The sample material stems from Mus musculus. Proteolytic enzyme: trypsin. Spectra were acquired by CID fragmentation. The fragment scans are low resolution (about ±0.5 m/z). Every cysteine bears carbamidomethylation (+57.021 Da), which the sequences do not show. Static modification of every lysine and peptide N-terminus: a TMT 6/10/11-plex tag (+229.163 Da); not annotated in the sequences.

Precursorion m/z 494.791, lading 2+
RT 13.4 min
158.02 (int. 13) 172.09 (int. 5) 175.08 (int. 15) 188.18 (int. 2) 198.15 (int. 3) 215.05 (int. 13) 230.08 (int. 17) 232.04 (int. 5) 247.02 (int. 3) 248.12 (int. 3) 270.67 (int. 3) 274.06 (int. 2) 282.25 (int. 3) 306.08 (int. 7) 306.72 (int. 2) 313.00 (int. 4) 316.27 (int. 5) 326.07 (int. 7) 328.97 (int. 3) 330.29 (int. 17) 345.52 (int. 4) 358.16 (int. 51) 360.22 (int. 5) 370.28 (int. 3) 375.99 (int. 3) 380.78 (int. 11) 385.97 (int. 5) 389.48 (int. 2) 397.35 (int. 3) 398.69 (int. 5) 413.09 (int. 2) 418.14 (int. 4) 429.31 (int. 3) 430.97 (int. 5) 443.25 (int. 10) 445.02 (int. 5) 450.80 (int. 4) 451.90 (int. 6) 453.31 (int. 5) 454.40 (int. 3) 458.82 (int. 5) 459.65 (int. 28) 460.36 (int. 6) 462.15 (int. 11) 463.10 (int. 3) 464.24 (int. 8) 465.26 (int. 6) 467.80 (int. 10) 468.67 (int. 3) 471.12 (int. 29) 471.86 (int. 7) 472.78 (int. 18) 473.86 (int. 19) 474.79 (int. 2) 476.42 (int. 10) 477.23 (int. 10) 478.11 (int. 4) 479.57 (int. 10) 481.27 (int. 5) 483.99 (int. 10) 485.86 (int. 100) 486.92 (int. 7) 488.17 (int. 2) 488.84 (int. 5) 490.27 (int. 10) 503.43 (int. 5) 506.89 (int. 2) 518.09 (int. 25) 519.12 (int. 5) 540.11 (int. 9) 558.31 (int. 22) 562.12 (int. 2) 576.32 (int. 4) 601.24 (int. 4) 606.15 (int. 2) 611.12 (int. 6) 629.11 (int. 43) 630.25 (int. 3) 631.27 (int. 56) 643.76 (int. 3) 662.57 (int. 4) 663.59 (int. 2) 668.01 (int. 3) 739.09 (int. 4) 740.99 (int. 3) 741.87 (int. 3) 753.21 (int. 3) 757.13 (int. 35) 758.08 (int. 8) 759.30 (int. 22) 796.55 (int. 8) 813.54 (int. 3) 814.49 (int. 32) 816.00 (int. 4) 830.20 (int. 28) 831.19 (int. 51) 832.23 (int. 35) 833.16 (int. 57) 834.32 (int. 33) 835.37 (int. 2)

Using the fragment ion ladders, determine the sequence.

The precursor's neutral mass is 987.567 Da, given m/z 494.791 and charge 2+.

From the C-terminus, the y series, with water plus one proton (19.018) as its origin:
y1 175.08: +156.06 = R
y2 232.04: +56.96 = G
y3 360.22: +128.18 = Q
y5 518.09: +157.87 = a gap (could be A + S, or G + T, in either order)
y6 631.27: +113.18 = L/I
End of the y ladder to MH+: 357.30 = Q with the terminal +229.16

b fragments, read from the N-terminus, starting with one proton (1.007):
b1 358.16: +357.15 = Q with the terminal +229.16
b2 471.12: +112.96 = L/I
b3 558.31: +87.19 = S
b4 629.11: +70.80 = A
b5 757.13: +128.02 = Q
b6 814.49: +57.36 = G
Last b -> MH+ - H2O (whole peptide): 156.07 = R

Matched peptide: QISAQGR. Calculated mass: 987.566 Da. The steps do not tell L from I, so the letters chosen there are not shown by the ladders.

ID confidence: 0.98
Fragment matches:
y1+: 175.08
y2+: 232.04
y3+: 360.22
y5+: 518.09
y6+: 631.27
b1+: 358.16
b2+: 471.12
b3+: 558.31
b4+: 629.11
b5+: 757.13
b6+: 814.49
y1-NH3+: 158.02
y2-NH3+: 215.05
b2-H2O+: 453.31
b3-H2O+: 540.11
a1+: 330.29
a2+: 443.25
p-H2O++: 485.86
y5+ isotope: 519.12
b4+ isotope: 630.25
b5+ isotope: 758.08